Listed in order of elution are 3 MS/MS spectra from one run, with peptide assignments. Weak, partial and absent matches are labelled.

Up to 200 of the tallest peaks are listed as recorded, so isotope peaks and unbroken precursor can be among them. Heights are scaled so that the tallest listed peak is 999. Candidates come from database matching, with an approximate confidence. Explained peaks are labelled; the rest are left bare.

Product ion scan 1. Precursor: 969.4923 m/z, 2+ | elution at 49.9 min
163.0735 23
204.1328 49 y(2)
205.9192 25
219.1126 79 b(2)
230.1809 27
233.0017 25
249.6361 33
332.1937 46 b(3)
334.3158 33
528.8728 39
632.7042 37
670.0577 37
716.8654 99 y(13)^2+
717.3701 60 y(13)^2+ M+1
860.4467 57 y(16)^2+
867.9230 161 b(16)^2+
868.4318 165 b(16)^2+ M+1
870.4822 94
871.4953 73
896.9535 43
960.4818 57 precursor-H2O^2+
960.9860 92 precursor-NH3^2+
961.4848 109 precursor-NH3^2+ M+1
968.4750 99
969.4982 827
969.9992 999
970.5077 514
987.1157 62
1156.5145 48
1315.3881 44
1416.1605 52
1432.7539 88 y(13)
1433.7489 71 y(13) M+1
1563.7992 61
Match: AFLSSPEHVNRPINGN[Deamidated]GK
Certainty: long shot
Next best: AFLSSPEHVNRPIN[Deamidated]GNGK (long shot)
Same sequence; the site is what is uncertain.
Observed mass: 1936.970 Da

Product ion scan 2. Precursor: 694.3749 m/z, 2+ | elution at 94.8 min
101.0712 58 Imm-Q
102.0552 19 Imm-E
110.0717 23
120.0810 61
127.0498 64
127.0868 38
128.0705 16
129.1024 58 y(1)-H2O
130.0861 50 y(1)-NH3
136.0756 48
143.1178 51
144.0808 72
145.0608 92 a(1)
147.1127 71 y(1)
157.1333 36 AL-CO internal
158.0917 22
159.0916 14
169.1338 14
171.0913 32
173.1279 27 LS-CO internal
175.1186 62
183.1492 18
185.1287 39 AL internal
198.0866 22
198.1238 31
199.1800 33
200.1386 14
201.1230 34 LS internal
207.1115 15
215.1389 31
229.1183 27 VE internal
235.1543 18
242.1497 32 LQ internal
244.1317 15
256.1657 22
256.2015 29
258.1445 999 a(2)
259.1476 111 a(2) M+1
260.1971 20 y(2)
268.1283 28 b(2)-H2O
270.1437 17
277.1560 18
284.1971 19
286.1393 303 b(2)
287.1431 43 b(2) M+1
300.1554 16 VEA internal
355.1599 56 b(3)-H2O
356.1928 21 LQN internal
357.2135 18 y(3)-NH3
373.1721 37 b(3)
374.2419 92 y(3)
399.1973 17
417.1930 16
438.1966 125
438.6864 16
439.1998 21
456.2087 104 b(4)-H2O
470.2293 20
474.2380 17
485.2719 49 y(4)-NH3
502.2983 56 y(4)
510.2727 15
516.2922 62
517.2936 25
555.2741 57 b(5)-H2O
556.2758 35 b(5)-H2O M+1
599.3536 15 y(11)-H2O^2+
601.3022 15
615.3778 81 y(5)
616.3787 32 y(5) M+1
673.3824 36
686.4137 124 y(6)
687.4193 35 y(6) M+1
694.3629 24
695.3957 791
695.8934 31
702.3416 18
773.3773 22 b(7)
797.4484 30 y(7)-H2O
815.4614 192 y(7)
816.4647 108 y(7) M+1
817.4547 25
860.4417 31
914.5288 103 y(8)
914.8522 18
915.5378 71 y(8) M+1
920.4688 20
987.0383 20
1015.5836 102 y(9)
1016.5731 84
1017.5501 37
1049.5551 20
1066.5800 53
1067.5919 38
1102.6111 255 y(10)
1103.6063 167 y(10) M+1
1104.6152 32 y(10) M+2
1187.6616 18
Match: [Carbamidomethyl]-DLSTVEALQNLK
Certainty: toss-up
Next best: D[Carbamidomethyl]LSTVEALQNLK (long shot)
Same sequence; the site is what is uncertain.
Observed mass: 1386.735 Da

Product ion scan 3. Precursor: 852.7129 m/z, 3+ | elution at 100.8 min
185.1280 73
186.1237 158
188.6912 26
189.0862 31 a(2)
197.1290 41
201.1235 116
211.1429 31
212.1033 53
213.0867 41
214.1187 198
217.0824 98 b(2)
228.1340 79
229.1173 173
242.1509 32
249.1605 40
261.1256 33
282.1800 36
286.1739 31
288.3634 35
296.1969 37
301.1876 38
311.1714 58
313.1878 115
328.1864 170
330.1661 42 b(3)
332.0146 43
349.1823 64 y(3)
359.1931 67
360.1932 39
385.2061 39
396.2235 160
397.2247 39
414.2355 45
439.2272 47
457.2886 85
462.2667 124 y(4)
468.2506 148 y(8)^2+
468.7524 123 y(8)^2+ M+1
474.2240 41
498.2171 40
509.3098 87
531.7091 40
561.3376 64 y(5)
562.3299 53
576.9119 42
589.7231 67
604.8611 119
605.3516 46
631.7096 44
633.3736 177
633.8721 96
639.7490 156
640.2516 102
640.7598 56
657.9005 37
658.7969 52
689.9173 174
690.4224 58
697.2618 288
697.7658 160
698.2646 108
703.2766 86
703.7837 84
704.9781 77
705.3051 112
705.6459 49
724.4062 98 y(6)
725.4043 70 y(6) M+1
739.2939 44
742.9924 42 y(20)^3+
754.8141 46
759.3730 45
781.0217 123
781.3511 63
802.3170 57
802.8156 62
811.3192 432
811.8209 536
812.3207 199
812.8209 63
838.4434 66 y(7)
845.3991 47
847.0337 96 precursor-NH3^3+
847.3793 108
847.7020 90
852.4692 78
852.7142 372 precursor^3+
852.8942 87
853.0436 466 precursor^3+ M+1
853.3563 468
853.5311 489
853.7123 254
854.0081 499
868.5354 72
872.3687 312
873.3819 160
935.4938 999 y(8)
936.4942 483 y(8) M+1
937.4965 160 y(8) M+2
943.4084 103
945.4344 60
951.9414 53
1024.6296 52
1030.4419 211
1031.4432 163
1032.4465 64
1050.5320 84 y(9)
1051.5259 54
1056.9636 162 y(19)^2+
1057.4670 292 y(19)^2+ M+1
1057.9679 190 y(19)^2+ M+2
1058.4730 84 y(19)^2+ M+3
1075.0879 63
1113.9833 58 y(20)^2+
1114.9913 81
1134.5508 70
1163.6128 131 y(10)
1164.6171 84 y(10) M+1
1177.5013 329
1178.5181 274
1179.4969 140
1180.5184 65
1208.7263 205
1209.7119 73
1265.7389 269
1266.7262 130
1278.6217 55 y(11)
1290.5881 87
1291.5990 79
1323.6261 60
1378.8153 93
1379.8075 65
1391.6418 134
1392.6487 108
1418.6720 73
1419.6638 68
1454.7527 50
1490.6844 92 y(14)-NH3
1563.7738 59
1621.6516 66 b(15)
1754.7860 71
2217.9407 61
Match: TDLNPDNLQGGDDLDPNYVLSSR with a potassium ion in place of a proton (+37.956 Da) (unlocalised)
Certainty: very likely
Species: Mus musculus | Observed mass: 2555.117 Da

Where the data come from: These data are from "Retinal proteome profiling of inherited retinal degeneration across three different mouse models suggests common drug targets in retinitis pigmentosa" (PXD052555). The sample was sourced from Mus musculus. Conditions of this sample: material: retina; genotype: wild type; health: healthy; time: postnatal day 38; setting: dark rearing to postnatal day 28, then cyclic light rearing for 9 days; sex: female. Enzymatic digestion was performed using trypsin. Instrument: Q Exactive (fragmentation by HCD).